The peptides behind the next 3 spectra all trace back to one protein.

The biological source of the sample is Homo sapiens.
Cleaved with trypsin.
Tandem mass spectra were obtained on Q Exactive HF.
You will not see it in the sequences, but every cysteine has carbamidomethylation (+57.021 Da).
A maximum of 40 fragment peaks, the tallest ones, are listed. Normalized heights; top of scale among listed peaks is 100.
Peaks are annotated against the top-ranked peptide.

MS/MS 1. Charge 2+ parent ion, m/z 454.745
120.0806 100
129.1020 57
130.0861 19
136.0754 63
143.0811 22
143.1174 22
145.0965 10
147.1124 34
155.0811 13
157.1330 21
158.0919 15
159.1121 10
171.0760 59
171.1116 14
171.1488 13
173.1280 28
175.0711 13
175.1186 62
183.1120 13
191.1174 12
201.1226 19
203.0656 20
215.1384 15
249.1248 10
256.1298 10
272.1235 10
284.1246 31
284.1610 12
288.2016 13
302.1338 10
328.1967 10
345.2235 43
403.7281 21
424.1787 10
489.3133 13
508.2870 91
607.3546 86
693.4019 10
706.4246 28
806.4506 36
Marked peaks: y1 at 175.1186 | y2 at 288.2016 | y3 at 345.2235 | y4 at 508.2870 | y5 at 607.3546 | y6 at 706.4246 | b2 at 203.0656 | b3 at 302.1338 | y1-NH3 at 158.0919 | y3-NH3 at 328.1967 | b3-H2O at 284.1246 | a2 at 175.0711 | GL-CO internal at 143.1174 | GL internal at 171.1116 | imm Y at 136.0754
Leading candidate: DSVVYGLR
Estimated confidence: 99%

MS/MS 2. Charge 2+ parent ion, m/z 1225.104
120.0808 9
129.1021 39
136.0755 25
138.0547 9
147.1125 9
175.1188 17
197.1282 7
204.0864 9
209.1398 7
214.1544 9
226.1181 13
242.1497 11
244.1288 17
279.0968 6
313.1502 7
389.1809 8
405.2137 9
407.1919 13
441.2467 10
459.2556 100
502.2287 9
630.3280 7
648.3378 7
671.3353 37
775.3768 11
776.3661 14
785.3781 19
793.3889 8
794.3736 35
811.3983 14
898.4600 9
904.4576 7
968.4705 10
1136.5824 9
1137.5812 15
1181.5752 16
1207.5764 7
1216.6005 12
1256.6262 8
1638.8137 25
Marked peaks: y1 at 147.1125 | y4 at 459.2556 | y6 at 671.3353 | y7 at 785.3781 | y8 at 898.4600 | y11 at 1256.6262 | y15 at 1638.8137 | b2 at 242.1497 | b3 at 405.2137 | b5 at 648.3378 | b6 at 811.3983 | y1-H2O at 129.1021 | y4-H2O at 441.2467 | b4-H2O at 502.2287 | b5-H2O at 630.3280 | b6-H2O at 793.3889 | b6-NH3 at 794.3736 | a2 at 214.1544 | precursor-NH3(2+) at 1216.6005 | N[Deamidated]K internal at 244.1288 | YN[Deamidated] internal at 279.0968 | PSQ internal at 313.1502 | YN[Deamidated]K internal at 407.1919 | imm Y at 136.0755
Leading candidate: QLYN[Deamidated]KYPDAVATWLNPDPSQK
Estimated confidence: 98%

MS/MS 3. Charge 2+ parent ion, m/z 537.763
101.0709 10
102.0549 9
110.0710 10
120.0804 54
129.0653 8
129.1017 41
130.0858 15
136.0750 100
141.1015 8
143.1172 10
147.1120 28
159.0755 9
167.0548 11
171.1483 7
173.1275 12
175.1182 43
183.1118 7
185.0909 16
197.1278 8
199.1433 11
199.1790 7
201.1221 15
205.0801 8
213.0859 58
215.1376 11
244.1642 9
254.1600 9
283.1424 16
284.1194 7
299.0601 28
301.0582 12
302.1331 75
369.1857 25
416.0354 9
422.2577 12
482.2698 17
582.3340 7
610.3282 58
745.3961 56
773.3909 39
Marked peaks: y2 at 205.0801 | y3 at 302.1331 | b2 at 254.1600 | b3 at 369.1857 | b4 at 482.2698 | b5 at 610.3282 | b6 at 773.3909 | y3-H2O at 284.1194 | a5 at 582.3340 | a6 at 745.3961 | imm Q at 101.0709 | imm Y at 136.0750
Leading candidate: RPDIQYPDA
Estimated confidence: 99%

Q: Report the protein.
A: Osteopontin (SPP1, P10451).

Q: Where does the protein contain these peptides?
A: QLYNKYPDAVATWLNPDPSQK (31-51), DSVVYGLR (161-168), RPDIQYPDA (176-184).

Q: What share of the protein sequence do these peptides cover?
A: Sequence coverage: 38/314 residues, 12%.